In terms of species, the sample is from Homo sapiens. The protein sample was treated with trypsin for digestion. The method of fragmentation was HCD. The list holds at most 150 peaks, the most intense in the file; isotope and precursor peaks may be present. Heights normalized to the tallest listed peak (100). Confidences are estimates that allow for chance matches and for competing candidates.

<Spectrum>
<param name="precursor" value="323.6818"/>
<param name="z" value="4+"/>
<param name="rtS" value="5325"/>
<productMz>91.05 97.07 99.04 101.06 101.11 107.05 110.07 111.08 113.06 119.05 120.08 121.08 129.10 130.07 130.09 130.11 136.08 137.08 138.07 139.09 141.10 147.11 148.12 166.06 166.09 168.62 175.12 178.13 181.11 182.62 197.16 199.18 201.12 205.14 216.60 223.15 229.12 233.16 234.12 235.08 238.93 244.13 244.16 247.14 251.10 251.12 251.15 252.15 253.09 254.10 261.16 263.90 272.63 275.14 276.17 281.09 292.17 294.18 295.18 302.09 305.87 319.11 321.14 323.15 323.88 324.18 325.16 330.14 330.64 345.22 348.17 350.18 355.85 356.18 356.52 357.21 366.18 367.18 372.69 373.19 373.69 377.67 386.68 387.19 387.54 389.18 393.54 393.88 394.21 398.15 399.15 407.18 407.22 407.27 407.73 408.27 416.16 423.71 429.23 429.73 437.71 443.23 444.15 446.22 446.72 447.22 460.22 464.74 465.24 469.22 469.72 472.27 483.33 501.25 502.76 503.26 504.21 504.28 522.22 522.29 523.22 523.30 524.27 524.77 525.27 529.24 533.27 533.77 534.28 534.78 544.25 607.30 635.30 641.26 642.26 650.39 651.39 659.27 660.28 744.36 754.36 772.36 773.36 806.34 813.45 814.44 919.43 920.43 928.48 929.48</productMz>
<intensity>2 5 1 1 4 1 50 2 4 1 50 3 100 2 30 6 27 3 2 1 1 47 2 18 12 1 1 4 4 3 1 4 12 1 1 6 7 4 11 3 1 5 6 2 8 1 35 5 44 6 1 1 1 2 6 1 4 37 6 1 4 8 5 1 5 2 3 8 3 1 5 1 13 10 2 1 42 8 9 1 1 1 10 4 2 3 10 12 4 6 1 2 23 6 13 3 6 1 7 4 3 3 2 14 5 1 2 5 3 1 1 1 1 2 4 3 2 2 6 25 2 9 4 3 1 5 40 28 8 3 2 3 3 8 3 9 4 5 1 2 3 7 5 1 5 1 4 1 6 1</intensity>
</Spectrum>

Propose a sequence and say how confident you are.
IIHDYKDIFK (0.99)

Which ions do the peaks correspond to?
  129.10 y1-H2O
  110.07 imm. H
  120.08 imm. F
  147.11 y1
  253.09 HD internal
  366.18 IHD internal
  533.27 y8++
  294.18 y2
  251.15 IH internal
  130.09 y1-NH3
  533.77 y8++ 13C
  136.08 imm. Y
  522.29 y4
  407.22 y6++
  407.73 y6++ 13C
  355.85 y8+++
  201.12 DI-CO internal
  393.88 y9+++ 13C
  393.54 y9+++
  356.18 y8+++ 13C
  523.30 y4 13C
  650.39 y5
  534.28 y8++ 13C2
  367.18 IHD internal 13C
  229.12 DI internal
  928.48 y7
  223.15 IH-CO internal
  522.22 DYKD internal
  254.10 HD internal 13C
  407.27 y3
  295.18 y2 13C
  276.17 y2-H2O
  416.16 HDY internal
  130.11 y1-H2O 13C
  464.74 y7++
  529.24 IHDY internal
  252.15 IH internal 13C
  813.45 y6
  244.13 KD internal
  233.16 IF-CO internal
  524.27 y8-H2O++
  292.17 YK internal
  394.21 y9+++ 13C2
  651.39 y5 13C
  199.18 a2
  101.11 imm. K
  443.23 b7++
  524.77 y8-H2O++ 13C
  465.24 y7++ 13C
  534.78 y8++ 13C3
  121.08 imm. F 13C
  182.62 b3++
  137.08 imm. Y 13C
  408.27 y3 13C
  523.22 DYKD internal 13C
  504.28 y4-H2O
  111.08 imm. H 13C
  356.52 y8+++ 13C2
  544.25 HDYK internal
  148.12 y1 13C
  929.48 y7 13C
  261.16 IF internal
  357.21 KDI internal
  525.27 y8-H2O++ 13C2
  814.44 y6 13C